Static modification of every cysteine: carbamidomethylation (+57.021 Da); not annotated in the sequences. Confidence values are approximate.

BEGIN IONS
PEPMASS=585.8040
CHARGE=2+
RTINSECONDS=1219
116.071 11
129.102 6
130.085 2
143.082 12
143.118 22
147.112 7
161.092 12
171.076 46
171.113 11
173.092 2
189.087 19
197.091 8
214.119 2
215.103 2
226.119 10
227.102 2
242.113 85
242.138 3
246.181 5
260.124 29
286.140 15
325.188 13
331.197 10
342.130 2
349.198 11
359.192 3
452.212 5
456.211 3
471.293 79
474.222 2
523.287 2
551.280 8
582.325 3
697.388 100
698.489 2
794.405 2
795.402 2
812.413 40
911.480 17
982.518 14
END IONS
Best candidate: STAVDPEPQVK (confident, 99%)
PTMs: none | Chemical formula: C50H83N13O19 | Theoretical neutral mass: 1169.5928 Da | Matched intensity: 93% | Bond coverage: 7 of 10 | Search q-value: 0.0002 | Precursor neutral mass: 1169.593 Da | Order taken from the database: S1-T2, P6-E7, P8-Q9
Annotation: y1 = 147.112 | y2 = 246.181 | y4 = 471.293 | y6 = 697.388 | y6^2+ = 349.198 | y7 = 812.413 | y8 = 911.480 | y9 = 982.518 | b2 = 189.087 | b3 = 260.124 | b4 = 359.192 | b5 = 474.222 | y1-H2O = 129.102 | y1-NH3 = 130.085 | y5-H2O = 582.325 | y7-H2O = 794.405 | b2-H2O = 171.076 | b3-H2O = 242.113 | b5-H2O = 456.211 | a2 = 161.092 | a4 = 331.197 | int. AV-CO = 143.118 | int. AV = 171.113 | int. TA = 173.092 | int. VD = 215.103 | int. PQ = 226.119 | int. PE = 227.102 | int. AVD = 286.140 | int. PQV = 325.188 | int. DPE = 342.130 | int. PEPQ = 452.212 | int. PEPQV = 551.280

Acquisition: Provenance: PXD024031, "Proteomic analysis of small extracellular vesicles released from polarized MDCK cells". Taxonomy: Canis lupus familiaris. Sample conditions: strain: MDCK; material: small extracellular vesicles (100,000 g pellet) from conditioned medium; medium: culture medium without fetal bovine serum. Proteolysis was carried out with trypsin. Instrument | Q Exactive.